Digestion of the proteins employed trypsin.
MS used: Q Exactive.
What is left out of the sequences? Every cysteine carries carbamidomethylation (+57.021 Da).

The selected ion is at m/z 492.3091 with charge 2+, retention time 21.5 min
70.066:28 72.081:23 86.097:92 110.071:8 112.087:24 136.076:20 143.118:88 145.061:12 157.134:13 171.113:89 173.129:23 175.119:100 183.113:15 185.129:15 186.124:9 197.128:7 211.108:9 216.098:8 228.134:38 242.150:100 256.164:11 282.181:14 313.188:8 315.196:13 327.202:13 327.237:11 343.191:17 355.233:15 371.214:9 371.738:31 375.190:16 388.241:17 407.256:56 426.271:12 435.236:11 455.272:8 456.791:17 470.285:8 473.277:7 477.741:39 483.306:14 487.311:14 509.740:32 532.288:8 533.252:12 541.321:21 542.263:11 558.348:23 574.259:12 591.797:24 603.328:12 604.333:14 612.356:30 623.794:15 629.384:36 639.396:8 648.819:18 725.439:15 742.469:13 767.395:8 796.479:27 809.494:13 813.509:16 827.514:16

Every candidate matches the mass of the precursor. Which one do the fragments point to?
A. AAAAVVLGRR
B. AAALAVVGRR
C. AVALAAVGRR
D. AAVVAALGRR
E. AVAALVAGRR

The answer is C. Matched fragment ions of the b and y series: 4 for A, 6 for B, 16 for C, 7 for D and 13 for E.

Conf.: 99%
Peak labels:
175.119,y1
388.241,y3
487.311,y4
558.348,y5
629.384,y6
315.196,y6++
742.469,y7
371.738,y7++
813.509,y8
407.256,y8++
456.791,y9++
171.113,b2
242.150,b3
355.233,b4
426.271,b5
809.494,b9
371.214,y3-NH3
470.285,y4-NH3
541.321,y5-NH3
612.356,y6-NH3
725.439,y7-NH3
796.479,y8-NH3
143.118,a2
327.237,a4
483.306,p-H2O++
157.134,int. AL-CO
185.129,int. AL
228.134,int. AVG
256.164,int. ALA
327.202,int. ALAA
72.081,Imm-V
86.097,Imm-L/I
112.087,Imm-R-NH3